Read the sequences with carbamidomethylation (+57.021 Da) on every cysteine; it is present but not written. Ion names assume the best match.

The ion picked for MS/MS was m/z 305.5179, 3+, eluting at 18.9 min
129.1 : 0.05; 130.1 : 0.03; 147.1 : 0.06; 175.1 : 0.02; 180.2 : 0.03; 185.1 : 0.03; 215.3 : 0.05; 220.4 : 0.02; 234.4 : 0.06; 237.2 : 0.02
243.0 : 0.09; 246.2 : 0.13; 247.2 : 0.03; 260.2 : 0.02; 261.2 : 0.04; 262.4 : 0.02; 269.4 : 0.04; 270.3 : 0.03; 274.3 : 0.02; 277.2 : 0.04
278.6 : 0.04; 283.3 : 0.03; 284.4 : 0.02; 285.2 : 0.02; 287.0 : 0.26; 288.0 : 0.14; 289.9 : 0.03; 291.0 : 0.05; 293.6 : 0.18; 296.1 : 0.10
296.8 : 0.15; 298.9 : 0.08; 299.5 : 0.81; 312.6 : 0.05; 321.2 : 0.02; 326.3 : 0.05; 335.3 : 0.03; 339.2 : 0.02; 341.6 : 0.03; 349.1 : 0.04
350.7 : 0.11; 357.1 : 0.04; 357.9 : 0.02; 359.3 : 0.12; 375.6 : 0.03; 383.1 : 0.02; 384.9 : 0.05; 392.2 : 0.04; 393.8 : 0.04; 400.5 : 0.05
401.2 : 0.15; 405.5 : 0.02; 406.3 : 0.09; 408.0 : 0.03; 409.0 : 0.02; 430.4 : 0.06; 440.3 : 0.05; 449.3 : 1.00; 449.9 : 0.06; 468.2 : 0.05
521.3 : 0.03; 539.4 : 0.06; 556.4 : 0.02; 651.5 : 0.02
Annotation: 147.1 is y_1+ +K, 246.2 is y_2+ +V, 359.3 is y_3+ +I, 430.4 is y_4+ +A, 243.0 is b_4++, 556.4 is b_5+ +A, 299.5 is prec-H2O+++
Assignment: QRAEAIVK
Conf.: 98%
Next best: n/a
Mods: none | Chemical formula: C39H71N13O12 | Explained intensity: 25% | Bonds covered: 4 of 7 | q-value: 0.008 | Source protein: Uncharacterized protein (NWMN_0948, A0A0H3KFN5) | Protein positions: 43-50 | Organism: Staphylococcus aureus | Neutral mass: 913.532 Da | Order not fixed by the main ion series: Q1-E4

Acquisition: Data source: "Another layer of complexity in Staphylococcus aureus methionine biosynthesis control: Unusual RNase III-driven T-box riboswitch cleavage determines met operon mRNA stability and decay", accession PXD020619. The sample under study is from Staphylococcus aureus subsp. aureus str. Newman. Protein digestion was performed with trypsin. Fragmentation was carried out by CID. Fragment m/z values are accurate only to about 0.5.